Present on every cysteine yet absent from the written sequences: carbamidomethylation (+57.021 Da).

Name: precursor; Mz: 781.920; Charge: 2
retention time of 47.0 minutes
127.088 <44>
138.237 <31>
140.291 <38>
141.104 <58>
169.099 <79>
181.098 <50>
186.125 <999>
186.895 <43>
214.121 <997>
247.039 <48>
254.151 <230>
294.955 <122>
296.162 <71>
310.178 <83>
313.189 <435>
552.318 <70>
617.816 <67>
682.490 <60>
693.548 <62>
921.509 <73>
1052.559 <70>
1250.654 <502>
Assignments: y2+ +YK (310.178) | y8+ (921.509) | y9+ +M (1052.559) | y11+ +PT (1250.654) | b2+ +NV (214.121) | b3+ +V (313.189) | b3-NH3+ (296.162) | a2+ (186.125)
Top candidate: NVVPTMAQGIIEYK - probable
Mods: none
Share of listed intensity explained: 76%
Protein: [Pyruvate dehydrogenase (acetyl-transferring)] kinase isozyme 4, mitochondrial (PDK4, Q16654)
Species: Homo sapiens

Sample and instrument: Sample: Homo sapiens. The fragmentation method was HCD.